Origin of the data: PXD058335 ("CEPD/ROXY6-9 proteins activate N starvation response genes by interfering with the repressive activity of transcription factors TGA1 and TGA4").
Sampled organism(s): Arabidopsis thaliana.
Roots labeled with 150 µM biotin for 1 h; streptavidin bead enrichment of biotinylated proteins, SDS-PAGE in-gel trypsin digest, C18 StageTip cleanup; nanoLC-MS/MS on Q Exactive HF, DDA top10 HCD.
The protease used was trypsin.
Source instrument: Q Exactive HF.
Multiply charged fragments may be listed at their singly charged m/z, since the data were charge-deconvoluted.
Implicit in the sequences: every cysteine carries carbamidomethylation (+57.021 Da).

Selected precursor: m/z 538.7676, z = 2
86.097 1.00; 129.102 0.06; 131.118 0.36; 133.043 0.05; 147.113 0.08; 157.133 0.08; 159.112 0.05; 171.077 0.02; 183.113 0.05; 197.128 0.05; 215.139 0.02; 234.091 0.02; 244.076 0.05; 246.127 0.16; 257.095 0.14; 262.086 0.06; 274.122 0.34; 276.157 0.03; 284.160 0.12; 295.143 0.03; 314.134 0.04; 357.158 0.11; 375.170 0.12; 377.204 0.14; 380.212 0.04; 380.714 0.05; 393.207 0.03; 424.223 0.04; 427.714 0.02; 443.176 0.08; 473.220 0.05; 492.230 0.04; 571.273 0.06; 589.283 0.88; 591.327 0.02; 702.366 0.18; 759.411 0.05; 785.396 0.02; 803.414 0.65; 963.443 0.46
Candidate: ICTLPDTEK (prob. 0.99)
Modified residues: only the fixed ones
Elemental formula: C45H77N11O17S
Intensity explained: 82%
Bond coverage: 8 of 8
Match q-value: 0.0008
Organism: Bos taurus
Observed mass: 1075.521 Da
Peptide ends: one end was not made by the enzyme
Residues whose order the peaks leave open: none
Annotated peaks:
Imm-L/I: 86.097
y(1)-H2O: 129.102
Imm-C(cam): 133.043
y(1): 147.113
int. TL-H2O: 197.128
int. TL: 215.139
int. CT-CO: 234.091
int. CT-H2O: 244.076
a(2): 246.127
int. CT: 262.086
b(2): 274.122
y(2): 276.157
y(5)^2+: 295.143
int. PDT: 314.134
b(3)-H2O: 357.158
b(3): 375.170
y(3): 377.204
y(7)-H2O^2+: 393.207
int. PDTE: 443.176
y(8)-H2O^2+: 473.220
y(4): 492.230
y(5)-H2O: 571.273
y(5): 589.283
y(6): 702.366
y(7): 803.414
y(8): 963.443